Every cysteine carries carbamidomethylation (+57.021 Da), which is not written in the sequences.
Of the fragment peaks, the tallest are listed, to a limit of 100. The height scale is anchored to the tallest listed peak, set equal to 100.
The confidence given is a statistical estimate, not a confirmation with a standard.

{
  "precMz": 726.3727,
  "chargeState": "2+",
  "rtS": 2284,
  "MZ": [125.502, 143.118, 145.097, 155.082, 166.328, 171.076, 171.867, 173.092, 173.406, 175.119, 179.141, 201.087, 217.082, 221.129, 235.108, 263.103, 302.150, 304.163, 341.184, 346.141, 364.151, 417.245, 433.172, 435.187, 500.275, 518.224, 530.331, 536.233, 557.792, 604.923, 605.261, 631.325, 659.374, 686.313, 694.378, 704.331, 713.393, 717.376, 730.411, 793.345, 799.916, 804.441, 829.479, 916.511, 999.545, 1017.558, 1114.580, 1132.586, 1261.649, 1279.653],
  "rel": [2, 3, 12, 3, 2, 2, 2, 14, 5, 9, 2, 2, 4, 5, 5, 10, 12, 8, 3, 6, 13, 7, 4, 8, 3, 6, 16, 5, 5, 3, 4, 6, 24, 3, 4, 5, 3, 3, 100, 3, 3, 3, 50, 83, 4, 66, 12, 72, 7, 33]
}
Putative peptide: ATFDTSVAELIER
Confidence in the match: almost certain, 99%
Not ruled out: none
Chemical formula: C63H102N16O23
Bond coverage: 11 of 12
Organism: Ferrimicrobium acidiphilum
Ions assigned: 730.41 is y(6)+, 916.51 is y(8)+, 1132.59 is y(10)+, 1017.56 is y(9)+, 829.48 is y(7)+, 1279.65 is y(11)+, 659.37 is y(5)+, 530.33 is y(4)+, 173.09 is b(2)+, 364.15 is internal TFD, 145.10 is a(2)+, 1114.58 is y(10)-H2O+, 302.15 is b(3)-H2O+, 263.10 is internal FD, 175.12 is y(1)+, 304.16 is y(2)+, 435.19 is b(4)+, 417.25 is y(3)+, 1261.65 is y(11)-H2O+, 346.14 is internal TFD-H2O, 518.22 is b(5)-H2O+, 631.33 is y(11)-H2O++, 235.11 is internal FD-CO, 557.79 is y(10)-H2O++, 536.23 is b(5)+, 704.33 is b(7)-H2O+, 999.55 is y(9)-H2O+, 217.08 is internal DT, 605.26 is b(6)-H2O+, 155.08 is b(2)-H2O+, 500.28 is y(9)-H2O++, 201.09 is internal AE

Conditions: Source species: Ferrimicrobium acidiphilum DSM 19497. Recorded for this sample: strain: DSM 19497; material: cells. Peptides were produced with trypsin as the protease. Mass spectrometer Orbitrap Fusion, fragmentation HCD.